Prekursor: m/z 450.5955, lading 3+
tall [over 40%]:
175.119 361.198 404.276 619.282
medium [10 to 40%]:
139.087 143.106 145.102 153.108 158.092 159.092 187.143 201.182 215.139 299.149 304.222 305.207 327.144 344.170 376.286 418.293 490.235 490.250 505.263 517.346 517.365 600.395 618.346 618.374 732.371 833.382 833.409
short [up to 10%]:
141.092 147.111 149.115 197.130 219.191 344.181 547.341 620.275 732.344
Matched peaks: y1 (175.119), y2 (361.198), y3 (490.235), y4 (619.282), y5 (732.371), y6 (833.409), b1 (404.276), b2 (517.365), y1-17 (158.092), y2-17 (344.170), b3-18 (600.395), a1 (376.286), LT-28 internal (187.143), LT-18 internal (197.130), LT internal (215.139), TLE internal (344.181), imm(W) (159.092)
Best candidate: [+304.2054]-VLTLEEWR
Match confidence: highly likely, 90%
Alternative assignments: none in contention
Chemical formula: C55[13C]7H100N15[15N]O17
Theoretical neutral mass: 1348.7658 Da
Precursor error: -0.8 ppm
Share of listed intensity explained: 61%
Bonds covered: 7 of 7
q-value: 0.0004
Protein: Thiopurine S-methyltransferase (TPMT, Q6EIC1)
Measured neutral mass: 1348.765 Da

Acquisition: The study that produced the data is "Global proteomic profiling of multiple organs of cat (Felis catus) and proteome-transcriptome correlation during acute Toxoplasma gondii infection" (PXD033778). Biological source: Felis catus. Recorded for this sample: time: 7 days post-infection. The protease used was trypsin. For these measurements the instrument was TripleTOF 5600.